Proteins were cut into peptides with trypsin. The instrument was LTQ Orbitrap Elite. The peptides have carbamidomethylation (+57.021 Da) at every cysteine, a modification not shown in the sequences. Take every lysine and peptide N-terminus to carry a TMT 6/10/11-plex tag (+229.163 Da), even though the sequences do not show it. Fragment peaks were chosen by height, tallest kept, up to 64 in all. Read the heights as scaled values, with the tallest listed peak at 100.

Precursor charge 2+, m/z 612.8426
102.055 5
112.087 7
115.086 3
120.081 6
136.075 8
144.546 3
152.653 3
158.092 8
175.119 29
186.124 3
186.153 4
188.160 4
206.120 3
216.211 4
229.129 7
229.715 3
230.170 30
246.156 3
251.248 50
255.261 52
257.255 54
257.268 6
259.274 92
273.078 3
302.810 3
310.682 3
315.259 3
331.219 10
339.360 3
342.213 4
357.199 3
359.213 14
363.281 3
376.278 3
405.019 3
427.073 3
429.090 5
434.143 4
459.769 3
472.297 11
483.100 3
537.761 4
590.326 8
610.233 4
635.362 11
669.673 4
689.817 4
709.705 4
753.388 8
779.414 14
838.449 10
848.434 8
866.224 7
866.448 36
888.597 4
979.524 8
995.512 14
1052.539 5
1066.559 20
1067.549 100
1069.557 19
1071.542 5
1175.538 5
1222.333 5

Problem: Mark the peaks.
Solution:
102.055 → imm. E
112.087 → imm. R-NH3
136.075 → imm. Y
158.092 → y_1-NH3
175.119 → y_1
229.129 → y_2-NH3
230.170 → intact tag
246.156 → y_2
331.219 → a_1
342.213 → y_3-NH3
359.213 → b_1
472.297 → b_2
590.326 → y_6
635.362 → b_3
753.388 → y_7
779.414 → b_5
838.449 → a_6
848.434 → b_6-H2O
866.448 → b_6
979.524 → b_7

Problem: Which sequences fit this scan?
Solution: EIYSGSLAR (very strong, 99%)

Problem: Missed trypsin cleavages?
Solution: None present.

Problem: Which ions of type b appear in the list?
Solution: b1, b2, b3, b5, b6 and b7.

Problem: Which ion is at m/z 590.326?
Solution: Peak at m/z 590.326, assigned y_6: the last 6 residues (SGSLAR), charge 1+.